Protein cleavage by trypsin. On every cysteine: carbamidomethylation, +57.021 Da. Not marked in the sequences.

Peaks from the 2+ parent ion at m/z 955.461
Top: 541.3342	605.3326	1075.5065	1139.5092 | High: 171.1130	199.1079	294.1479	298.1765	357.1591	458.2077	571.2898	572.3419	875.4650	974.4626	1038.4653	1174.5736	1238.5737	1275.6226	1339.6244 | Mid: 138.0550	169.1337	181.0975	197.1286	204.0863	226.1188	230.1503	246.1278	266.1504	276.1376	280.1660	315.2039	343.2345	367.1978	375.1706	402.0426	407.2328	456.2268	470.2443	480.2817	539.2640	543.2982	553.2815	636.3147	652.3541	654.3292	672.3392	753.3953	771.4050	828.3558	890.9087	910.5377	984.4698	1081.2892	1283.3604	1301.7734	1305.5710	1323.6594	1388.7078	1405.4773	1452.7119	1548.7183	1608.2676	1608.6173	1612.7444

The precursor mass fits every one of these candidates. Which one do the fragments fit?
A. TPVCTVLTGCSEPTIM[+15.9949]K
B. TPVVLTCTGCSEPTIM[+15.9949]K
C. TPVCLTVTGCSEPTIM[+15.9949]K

(C)

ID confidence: confident
Assignments: 169.1337 is int PV-CO, 171.1130 is a2, 181.0975 is b2-H2O, 197.1286 is int PV, 199.1079 is b2, 230.1503 is y2-CH4SO, 276.1376 is y2-H2O, 280.1660 is b3-H2O, 294.1479 is y2, 298.1765 is b3, 343.2345 is y3-CH4SO, 357.1591 is int PVC, 375.1706 is int CLT, 407.2328 is y3, 458.2077 is b4, 470.2443 is int PVCL, 541.3342 is y5-CH4SO, 543.2982 is a5, 553.2815 is b5-H2O, 571.2898 is b5, 605.3326 is y5, 654.3292 is b6-H2O, 672.3392 is b6, 753.3953 is b7-H2O, 771.4050 is b7, 974.4626 is y9-CH4SO, 1038.4653 is y9, 1075.5065 is y10-CH4SO, 1139.5092 is y10, 1174.5736 is y11-CH4SO, 1238.5737 is y11, 1275.6226 is y12-CH4SO, 1305.5710 is b12, 1339.6244 is y12, 1388.7078 is y13-CH4SO, 1452.7119 is y13, 1612.7444 is y14